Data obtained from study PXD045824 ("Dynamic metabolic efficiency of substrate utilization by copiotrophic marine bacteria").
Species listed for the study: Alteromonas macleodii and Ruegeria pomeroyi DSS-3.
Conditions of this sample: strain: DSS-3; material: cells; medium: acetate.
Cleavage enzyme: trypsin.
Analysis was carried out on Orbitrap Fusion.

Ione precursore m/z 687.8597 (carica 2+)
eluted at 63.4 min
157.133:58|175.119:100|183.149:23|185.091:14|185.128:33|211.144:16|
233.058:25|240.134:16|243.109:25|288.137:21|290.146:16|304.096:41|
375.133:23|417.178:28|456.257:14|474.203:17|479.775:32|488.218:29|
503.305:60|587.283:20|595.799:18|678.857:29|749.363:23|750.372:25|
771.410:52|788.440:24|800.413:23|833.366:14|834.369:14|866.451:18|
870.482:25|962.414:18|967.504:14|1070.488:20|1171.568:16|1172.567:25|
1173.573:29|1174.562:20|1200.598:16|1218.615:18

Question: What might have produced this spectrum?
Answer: {"AICEAVGIDATRR": "99%"}

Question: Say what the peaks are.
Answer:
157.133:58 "a2"|175.119:100 "y1"|183.149:23 "n/a"|185.091:14 "n/a"|185.128:33 "b2"|211.144:16 "n/a"|
233.058:25 "internal CE"|240.134:16 "n/a"|243.109:25 "n/a"|288.137:21 "b3"|290.146:16 "n/a"|304.096:41 "internal CEA"|
375.133:23 "n/a"|417.178:28 "b4"|456.257:14 "n/a"|474.203:17 "n/a"|479.775:32 "y9++"|488.218:29 "b5"|
503.305:60 "y4"|587.283:20 "b6"|595.799:18 "y11++"|678.857:29 "precursor-H2O++"|749.363:23 "n/a"|750.372:25 "n/a"|
771.410:52 "y7-NH3"|788.440:24 "y7"|800.413:23 "n/a"|833.366:14 "n/a"|834.369:14 "n/a"|866.451:18 "n/a"|
870.482:25 "y8-NH3"|962.414:18 "n/a"|967.504:14 "n/a"|1070.488:20 "n/a"|1171.568:16 "n/a"|1172.567:25 "y11-H2O"|
1173.573:29 "y11-NH3"|1174.562:20 "n/a"|1200.598:16 "b12"|1218.615:18 "n/a"

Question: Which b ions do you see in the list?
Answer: b2, b3, b4, b5, b6 and b12.